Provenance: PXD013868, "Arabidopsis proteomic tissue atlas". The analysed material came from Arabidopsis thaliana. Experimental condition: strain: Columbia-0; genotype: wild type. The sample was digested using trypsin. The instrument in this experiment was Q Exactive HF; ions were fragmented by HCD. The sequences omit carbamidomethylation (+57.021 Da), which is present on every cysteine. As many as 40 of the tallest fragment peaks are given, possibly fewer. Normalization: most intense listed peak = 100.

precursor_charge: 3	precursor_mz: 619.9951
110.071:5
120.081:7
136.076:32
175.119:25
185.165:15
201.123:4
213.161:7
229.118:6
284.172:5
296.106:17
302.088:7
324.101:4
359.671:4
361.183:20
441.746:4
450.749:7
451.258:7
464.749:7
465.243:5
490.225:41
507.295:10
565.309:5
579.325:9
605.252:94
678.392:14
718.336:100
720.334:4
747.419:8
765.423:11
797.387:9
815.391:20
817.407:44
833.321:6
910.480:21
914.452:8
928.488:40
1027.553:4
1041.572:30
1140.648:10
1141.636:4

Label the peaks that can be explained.
175.119: y1 +R, 361.183: y3 +AD, 490.225: y4 +E, 605.252: y5 +D, 718.336: y6 +L, 359.671: y6 2+, 817.407: y7 +V, 201.123: b2 +IS, 579.325: b5 +LHQ, 678.392: b6 +V, 765.423: b7 +S, 928.488: b8 +Y, 464.749: b8 2+, 1041.572: b9 +L, 1140.648: b10 +V, 747.419: b7-H2O, 910.480: b8-H2O, 185.165: int. LV-CO, 213.161: int. LV, 229.118: int. LD, 110.071: H immonium, 136.076: Y immonium

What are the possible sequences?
{"ISLHQVSYLVLDEADR": 0.99}

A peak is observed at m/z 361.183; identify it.
The peak at m/z 361.183 comes from y3, that is, the last 3 residues (ADR), charge 1+.

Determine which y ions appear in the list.
y1, y3, y4, y5, y6 and y7.